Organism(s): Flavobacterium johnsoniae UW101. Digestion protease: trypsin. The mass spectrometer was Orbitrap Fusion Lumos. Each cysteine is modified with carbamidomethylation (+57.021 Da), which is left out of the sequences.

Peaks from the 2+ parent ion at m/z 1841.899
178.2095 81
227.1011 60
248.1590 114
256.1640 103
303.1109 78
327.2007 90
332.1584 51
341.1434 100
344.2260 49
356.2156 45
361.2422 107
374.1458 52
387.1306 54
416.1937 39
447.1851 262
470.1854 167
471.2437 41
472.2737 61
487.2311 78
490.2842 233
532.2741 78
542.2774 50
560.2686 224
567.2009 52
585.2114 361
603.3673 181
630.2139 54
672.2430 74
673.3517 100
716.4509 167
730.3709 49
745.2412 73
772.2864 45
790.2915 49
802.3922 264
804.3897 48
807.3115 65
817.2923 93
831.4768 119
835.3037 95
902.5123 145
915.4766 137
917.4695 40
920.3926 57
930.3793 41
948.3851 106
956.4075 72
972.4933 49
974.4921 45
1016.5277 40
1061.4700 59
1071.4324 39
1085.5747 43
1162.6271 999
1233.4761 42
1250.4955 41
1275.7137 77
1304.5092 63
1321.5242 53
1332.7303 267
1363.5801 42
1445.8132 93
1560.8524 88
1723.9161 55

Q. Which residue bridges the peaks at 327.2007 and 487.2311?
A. Gap 160.0304: cysteine (C) with carbamidomethylation, residue mass 160.0306.

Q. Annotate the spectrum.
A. y2 +TK at 248.1590 | y3 +I at 361.2422 | y4 +E at 490.2842 | y5 +I at 603.3673 | y6 +I at 716.4509 | y7 +D at 831.4768 | y8 +A at 902.5123 | y10 +PY at 1162.6271 | y11 +L at 1275.7137 | y12 +G at 1332.7303 | y13 +L at 1445.8132 | b3 +AIA at 256.1640 | b4 +A at 327.2007 | b5 +C at 487.2311 | b9 at 956.4075 | b10 +D at 1071.4324 | b12 +SY at 1321.5242 | y4-18 at 472.2737 | b12-17 at 1304.5092 | internal PE at 227.1011 | internal AAC at 303.1109 | internal PYA at 332.1584 | internal PEN at 341.1434 | internal IIE at 356.2156 | internal CPE at 387.1306 | internal IAAC at 416.1937 | internal PYAD at 447.1851 | internal PENE at 470.1854 | internal DIIE at 471.2437 | internal PYADI at 560.2686 | internal PENED at 585.2114 | internal PENEDS at 672.2430 | internal PYADII at 673.3517

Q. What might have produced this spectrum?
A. {"AIAACPENEDSYIIGGGEIYNLGLPYADIIEITK": "confident"}

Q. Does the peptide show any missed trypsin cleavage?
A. Count: 0.

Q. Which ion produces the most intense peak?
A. The signal at m/z 1162.6271 is annotated y10: the last 10 residues (PYADIIEITK), charge 1+.